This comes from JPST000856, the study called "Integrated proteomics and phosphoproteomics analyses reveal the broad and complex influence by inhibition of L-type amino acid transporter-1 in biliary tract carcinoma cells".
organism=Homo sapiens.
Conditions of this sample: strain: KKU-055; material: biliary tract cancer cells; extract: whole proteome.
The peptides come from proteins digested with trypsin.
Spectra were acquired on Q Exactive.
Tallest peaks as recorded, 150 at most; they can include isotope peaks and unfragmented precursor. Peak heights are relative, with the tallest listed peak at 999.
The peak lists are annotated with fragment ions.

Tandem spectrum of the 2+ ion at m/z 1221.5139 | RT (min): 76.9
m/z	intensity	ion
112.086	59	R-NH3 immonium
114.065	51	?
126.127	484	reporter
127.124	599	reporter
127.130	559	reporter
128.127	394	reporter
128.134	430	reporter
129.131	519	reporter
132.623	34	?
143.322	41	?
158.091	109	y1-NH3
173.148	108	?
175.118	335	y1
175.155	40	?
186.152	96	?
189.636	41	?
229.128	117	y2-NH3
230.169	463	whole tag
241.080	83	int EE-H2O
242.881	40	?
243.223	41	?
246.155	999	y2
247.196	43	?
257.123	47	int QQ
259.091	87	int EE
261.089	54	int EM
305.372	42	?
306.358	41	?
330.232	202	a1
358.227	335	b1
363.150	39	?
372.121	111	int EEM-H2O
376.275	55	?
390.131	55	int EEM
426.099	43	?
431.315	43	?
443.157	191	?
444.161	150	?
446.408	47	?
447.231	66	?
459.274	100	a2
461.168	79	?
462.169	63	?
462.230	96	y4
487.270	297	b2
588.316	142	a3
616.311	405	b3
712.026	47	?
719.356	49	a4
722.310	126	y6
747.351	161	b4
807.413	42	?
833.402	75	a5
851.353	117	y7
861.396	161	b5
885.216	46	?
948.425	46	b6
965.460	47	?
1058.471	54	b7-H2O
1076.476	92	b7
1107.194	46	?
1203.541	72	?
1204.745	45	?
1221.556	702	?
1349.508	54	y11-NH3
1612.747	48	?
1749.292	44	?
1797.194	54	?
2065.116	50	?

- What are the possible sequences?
  (tmt)-QEEMNSQQEEEEMETDAR, 99%

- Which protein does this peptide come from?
  Splicing factor 3B subunit 2 (SF3B2, Q13435), residues 284 to 301.

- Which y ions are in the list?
  y1, y2, y4, y6 and y7.

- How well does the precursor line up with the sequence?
  The deviation from the calculated m/z of 1221.5154 is -1.2 ppm.

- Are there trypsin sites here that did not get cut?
  Missed sites: 0.